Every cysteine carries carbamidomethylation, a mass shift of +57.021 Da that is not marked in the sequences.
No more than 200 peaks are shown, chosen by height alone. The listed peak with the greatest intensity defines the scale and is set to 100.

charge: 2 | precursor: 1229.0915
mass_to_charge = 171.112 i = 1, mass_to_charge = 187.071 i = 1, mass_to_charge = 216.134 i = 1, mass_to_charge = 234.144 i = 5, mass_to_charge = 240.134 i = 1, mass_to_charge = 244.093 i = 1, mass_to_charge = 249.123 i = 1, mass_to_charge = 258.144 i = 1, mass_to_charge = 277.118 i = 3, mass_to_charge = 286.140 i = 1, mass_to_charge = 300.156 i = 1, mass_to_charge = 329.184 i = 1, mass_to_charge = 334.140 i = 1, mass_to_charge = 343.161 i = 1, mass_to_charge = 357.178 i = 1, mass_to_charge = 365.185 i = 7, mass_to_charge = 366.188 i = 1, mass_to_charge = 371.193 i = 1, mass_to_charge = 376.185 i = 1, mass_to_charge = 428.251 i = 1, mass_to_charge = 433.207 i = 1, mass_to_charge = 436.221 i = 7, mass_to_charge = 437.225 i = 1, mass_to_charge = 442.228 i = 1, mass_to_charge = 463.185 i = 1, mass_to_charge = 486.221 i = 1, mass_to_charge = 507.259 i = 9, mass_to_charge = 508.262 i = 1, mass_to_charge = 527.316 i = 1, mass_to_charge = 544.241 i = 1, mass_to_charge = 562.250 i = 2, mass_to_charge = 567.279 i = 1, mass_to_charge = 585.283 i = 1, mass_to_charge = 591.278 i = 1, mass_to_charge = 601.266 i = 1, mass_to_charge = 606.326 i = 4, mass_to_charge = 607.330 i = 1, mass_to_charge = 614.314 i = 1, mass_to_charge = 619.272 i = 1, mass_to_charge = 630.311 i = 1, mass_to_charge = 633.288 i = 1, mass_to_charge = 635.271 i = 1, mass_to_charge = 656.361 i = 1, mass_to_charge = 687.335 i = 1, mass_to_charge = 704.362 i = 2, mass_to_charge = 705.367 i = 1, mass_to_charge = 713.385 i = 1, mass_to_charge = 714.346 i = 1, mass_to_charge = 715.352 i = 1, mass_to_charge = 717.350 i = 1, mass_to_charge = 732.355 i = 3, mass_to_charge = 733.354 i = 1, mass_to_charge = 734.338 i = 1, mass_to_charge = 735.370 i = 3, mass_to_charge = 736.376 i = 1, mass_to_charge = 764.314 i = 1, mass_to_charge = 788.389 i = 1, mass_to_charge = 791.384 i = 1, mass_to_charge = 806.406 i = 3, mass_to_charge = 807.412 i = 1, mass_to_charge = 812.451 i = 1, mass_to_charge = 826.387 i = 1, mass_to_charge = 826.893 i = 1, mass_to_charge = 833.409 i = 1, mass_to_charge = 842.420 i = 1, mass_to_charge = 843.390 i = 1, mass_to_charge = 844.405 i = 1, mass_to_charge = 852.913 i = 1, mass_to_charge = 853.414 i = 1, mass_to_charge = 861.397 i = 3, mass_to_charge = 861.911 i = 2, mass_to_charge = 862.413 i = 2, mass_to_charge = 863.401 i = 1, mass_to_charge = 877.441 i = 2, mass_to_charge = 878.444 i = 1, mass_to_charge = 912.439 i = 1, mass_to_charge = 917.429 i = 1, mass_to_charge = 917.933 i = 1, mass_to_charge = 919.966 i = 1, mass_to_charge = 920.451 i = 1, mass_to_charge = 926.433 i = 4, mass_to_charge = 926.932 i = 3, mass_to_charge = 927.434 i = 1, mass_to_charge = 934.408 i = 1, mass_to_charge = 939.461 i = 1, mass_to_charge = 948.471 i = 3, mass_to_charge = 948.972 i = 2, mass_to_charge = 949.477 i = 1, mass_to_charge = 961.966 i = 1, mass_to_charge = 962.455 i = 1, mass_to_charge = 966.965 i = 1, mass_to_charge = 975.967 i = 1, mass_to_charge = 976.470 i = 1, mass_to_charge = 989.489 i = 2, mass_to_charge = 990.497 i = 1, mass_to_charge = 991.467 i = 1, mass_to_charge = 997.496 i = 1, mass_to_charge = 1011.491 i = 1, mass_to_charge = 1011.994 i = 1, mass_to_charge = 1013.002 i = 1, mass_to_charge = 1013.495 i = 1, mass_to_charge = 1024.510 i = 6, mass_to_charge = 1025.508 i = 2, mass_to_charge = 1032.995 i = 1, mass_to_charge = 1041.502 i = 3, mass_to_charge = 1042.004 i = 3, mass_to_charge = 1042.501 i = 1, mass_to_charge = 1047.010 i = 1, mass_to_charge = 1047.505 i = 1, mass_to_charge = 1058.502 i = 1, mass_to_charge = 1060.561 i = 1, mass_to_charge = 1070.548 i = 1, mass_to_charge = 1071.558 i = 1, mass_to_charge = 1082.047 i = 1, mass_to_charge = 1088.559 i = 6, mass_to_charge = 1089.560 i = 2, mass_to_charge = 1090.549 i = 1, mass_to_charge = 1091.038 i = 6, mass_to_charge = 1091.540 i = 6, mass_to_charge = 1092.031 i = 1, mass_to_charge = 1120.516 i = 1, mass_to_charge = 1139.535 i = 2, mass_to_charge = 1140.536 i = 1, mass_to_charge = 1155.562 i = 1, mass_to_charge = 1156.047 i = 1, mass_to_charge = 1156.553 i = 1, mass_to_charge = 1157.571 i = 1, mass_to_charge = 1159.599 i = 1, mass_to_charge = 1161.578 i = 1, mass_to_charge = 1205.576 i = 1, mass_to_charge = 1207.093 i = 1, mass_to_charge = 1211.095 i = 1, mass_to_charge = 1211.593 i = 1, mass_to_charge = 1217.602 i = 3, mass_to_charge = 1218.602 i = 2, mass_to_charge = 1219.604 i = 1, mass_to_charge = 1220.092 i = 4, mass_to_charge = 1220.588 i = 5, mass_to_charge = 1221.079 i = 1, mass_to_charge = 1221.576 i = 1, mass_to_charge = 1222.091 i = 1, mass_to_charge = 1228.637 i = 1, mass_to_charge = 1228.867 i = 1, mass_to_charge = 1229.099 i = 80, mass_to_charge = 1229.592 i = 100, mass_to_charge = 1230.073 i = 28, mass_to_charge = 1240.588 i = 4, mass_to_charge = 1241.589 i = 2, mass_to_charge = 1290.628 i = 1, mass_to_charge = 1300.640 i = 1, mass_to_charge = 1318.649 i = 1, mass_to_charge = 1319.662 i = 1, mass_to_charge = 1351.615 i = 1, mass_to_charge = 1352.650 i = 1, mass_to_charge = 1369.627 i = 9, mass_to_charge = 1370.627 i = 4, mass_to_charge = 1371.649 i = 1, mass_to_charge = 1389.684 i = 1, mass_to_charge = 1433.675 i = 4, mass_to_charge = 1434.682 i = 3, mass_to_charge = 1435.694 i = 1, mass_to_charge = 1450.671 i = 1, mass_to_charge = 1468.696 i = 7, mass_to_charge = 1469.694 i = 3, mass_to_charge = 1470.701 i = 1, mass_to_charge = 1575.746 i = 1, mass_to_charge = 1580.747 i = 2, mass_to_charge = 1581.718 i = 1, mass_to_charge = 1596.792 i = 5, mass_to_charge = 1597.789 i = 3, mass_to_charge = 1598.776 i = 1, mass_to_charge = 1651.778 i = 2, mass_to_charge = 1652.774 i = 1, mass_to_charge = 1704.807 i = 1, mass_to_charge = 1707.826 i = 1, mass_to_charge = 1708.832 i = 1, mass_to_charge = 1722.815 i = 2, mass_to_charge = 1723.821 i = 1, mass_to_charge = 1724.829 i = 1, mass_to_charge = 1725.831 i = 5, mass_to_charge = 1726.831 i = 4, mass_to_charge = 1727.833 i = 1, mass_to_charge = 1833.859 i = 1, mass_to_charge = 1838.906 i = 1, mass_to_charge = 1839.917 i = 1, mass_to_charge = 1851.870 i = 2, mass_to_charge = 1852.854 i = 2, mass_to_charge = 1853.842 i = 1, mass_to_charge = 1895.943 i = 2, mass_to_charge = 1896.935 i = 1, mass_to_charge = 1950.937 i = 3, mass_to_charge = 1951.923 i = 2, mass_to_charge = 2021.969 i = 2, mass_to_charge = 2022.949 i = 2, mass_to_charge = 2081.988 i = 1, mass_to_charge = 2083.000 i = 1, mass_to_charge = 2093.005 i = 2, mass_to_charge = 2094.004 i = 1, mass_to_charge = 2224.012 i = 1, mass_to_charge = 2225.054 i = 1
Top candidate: FEVGEGIEKVETDFAAEVAAMSK
Confidence: confident
Calculated monoisotopic mass: 2456.1781 Da
Share of listed intensity explained: 86%
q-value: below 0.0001
Measured neutral mass: 2456.168 Da
Order not shown by the fragments: none
Assignments:
234.14 → y2
365.19 → y3
436.22 → y4
507.26 → y5
606.33 → y6
735.37 → y7
806.41 → y8
877.44 → y9
1024.51 → y10
1139.54 → y11
1240.59 → y12
1369.63 → y13
1468.70 → y14
1596.79 → y15
1725.83 → y16
1838.91 → y17
919.97 → y17^2+
1895.94 → y18
948.47 → y18^2+
2081.99 → y20
1041.50 → y20^2+
1091.04 → y21^2+
1155.56 → y22^2+
277.12 → b2
376.19 → b3
433.21 → b4
562.25 → b5
619.27 → b6
732.36 → b7
861.40 → b8
989.49 → b9
1088.56 → b10
1217.60 → b11
1318.65 → b12
1433.68 → b13
1580.75 → b14
1651.78 → b15
826.39 → b15^2+
1722.82 → b16
861.91 → b16^2+
1851.87 → b17
926.43 → b17^2+
1950.94 → b18
975.97 → b18^2+
2021.97 → b19
1011.49 → b19^2+
2093.01 → b20
1047.01 → b20^2+
1156.05 → b22^2+
216.13 → y2-H2O
788.39 → y8-H2O
1351.62 → y13-H2O
1707.83 → y16-H2O
939.46 → y18-H2O^2+
1033.00 → y20-NH3^2+
544.24 → b5-H2O
601.27 → b6-H2O
714.35 → b7-H2O
843.39 → b8-H2O
1070.55 → b10-H2O
1300.64 → b12-H2O
1704.81 → b16-H2O
852.91 → b16-H2O^2+
1833.86 → b17-H2O
917.43 → b17-H2O^2+
966.97 → b18-H2O^2+
249.12 → a2
591.28 → a6
704.36 → a7
1060.56 → a10
1220.09 → parent-H2O^2+
1229.10 → parent^2+
171.11 → int GI
187.07 → int GE
240.13 → int EK-H2O
244.09 → int GEG
258.14 → int EK
286.14 → int EVG
300.16 → int EGI
334.14 → int DFA
343.16 → int VGEG
357.18 → int GEGI
371.19 → int AAEV
428.25 → int GIEK
366.19 → y3 M+1
437.23 → y4 M+1
508.26 → y5 M+1
607.33 → y6 M+1
705.37 → a7 M+1
715.35 → b7-H2O M+1
733.35 → b7 M+1
736.38 → y7 M+1
807.41 → y8 M+1
826.89 → b15^2+ M+1
853.41 → b16-H2O^2+ M+1
862.41 → b16^2+ M+1
878.44 → y9 M+1
917.93 → b17-H2O^2+ M+1
926.93 → b17^2+ M+1
927.43 → b17^2+ M+2
948.97 → y18^2+ M+1
949.48 → y18^2+ M+2
976.47 → b18^2+ M+1
990.50 → b9 M+1
1011.99 → b19^2+ M+1
1025.51 → y10 M+1
1042.00 → y20^2+ M+1
1042.50 → y20^2+ M+2
1047.51 → b20^2+ M+1
1071.56 → b10-H2O M+1
1089.56 → b10 M+1
1091.54 → y21^2+ M+1
1140.54 → y11 M+1
1156.55 → b22^2+ M+1
1218.60 → b11 M+1
1219.60 → b11 M+2
1220.59 → parent-H2O^2+ M+1
1229.59 → parent^2+ M+1
1241.59 → y12 M+1
1319.66 → b12 M+1
1370.63 → y13 M+1
1434.68 → b13 M+1
1435.69 → b13 M+2
1469.69 → y14 M+1
1470.70 → y14 M+2
1597.79 → y15 M+1
1652.77 → b15 M+1
1708.83 → y16-H2O M+1
1723.82 → b16 M+1
1724.83 → b16 M+2
1726.83 → y16 M+1
1727.83 → y16 M+2
1839.92 → y17 M+1
1896.94 → y18 M+1
2083.00 → y20 M+1
2094.00 → b20 M+1

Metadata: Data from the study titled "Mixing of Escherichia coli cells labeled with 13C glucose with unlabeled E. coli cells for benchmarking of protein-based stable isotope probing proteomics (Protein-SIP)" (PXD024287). The biological source of the sample is Escherichia coli. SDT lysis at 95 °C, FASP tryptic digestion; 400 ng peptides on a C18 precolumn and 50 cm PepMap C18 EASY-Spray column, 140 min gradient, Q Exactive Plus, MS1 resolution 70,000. Sample details: strain: K-12; material: cell pellet; medium: M9 minimal medium with glucose. The protease used was trypsin. Instrument: Q Exactive Plus (fragmentation by HCD).